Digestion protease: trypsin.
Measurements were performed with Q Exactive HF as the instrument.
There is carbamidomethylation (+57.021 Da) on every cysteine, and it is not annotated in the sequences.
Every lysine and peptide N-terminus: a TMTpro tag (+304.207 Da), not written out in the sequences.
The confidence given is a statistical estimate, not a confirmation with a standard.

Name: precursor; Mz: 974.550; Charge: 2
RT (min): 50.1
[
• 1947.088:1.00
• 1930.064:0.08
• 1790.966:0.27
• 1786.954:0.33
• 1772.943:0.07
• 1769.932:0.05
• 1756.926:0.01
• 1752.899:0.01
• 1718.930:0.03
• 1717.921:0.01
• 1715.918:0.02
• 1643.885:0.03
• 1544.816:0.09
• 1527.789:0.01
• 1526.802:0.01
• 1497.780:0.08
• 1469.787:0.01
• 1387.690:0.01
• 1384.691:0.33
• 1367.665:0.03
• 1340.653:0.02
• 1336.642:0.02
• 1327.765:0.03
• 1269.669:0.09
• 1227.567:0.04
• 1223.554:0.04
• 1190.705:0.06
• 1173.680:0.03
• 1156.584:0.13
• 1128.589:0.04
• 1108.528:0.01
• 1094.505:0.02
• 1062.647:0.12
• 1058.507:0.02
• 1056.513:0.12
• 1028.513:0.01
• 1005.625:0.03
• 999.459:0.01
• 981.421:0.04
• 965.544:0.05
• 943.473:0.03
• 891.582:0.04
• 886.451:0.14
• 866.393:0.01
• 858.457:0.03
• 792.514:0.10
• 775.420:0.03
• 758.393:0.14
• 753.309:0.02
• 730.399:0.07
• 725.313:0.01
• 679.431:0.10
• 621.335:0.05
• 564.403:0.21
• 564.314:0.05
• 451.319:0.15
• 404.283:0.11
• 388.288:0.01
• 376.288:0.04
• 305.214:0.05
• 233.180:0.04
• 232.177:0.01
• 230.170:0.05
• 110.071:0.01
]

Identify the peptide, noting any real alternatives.
VCGHQGNVLDIK
Estimated confidence: 0.99

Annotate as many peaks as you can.
451.319 -> y1; 564.403 -> y2; 679.431 -> y3; 792.514 -> y4; 891.582 -> y5; 1005.625 -> y6; 1062.647 -> y7; 1190.705 -> y8; 1327.765 -> y9; 1544.816 -> y11; 404.283 -> b1; 564.314 -> b2; 621.335 -> b3; 758.393 -> b4; 886.451 -> b5; 943.473 -> b6; 1156.584 -> b8; 1269.669 -> b9; 1384.691 -> b10; 1497.780 -> b11; 1173.680 -> y8-NH3; 1526.802 -> y11-H2O; 1527.789 -> y11-NH3; 1367.665 -> b10-NH3; 376.288 -> a1; 730.399 -> a4; 858.457 -> a5; 1128.589 -> a8; 1469.787 -> a11; 965.544 -> precursor-H2O^2; 110.071 -> imm H; 305.214 -> tag ion

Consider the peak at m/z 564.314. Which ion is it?
The peak at m/z 564.314 is the ion b2, which here means the first 2 residues (VC), charge 1+.